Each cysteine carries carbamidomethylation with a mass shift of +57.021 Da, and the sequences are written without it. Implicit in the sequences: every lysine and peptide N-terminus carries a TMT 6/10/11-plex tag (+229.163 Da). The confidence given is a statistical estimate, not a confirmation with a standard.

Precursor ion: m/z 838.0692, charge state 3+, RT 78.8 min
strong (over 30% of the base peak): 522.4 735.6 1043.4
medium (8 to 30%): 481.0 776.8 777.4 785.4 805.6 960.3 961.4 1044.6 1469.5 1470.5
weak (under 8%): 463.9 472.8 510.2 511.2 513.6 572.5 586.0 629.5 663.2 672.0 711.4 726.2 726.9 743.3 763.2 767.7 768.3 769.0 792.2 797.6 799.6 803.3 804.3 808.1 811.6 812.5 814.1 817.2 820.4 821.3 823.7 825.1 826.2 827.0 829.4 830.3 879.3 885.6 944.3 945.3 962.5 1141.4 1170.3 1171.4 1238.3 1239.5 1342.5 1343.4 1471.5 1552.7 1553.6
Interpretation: DNLGNSNVPDSPIPAECEAAGR (strong)
Modified residues: only the fixed ones; Precursor error: -0.2 ppm; Protein match: Melanoma inhibitory activity protein 2 (Mia2, Q91ZV0); Organism: Mus musculus; Precursor neutral mass: 2511.186 Da
Fragment ions: 663.2 (y6), 792.2 (y7), 960.3 (y9), 481.0 (y9^2), 1170.3 (y11), 1469.5 (y14), 735.6 (y14^2), 743.3 (b5), 830.3 (b6), 944.3 (b7), 1043.4 (b8), 522.4 (b8^2), 1552.7 (b13), 776.8 (b13^2), 1239.5 (y12-H2O), 711.4 (b12-H2O^2), 945.3 (b7 M+1), 961.4 (y9 M+1), 1044.6 (b8 M+1), 1171.4 (y11 M+1), 1470.5 (y14 M+1), 1553.6 (b13 M+1)

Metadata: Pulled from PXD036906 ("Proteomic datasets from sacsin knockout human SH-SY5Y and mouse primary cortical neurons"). Derived from Mus musculus. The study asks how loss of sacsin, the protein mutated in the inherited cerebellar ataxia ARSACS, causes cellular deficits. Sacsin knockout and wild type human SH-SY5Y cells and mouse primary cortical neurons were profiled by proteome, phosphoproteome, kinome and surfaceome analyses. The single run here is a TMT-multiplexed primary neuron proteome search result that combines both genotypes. Proteins were subjected to digestion with trypsin. Peptides were fragmented with CID. Expect fragment mass errors of up to 0.5 m/z.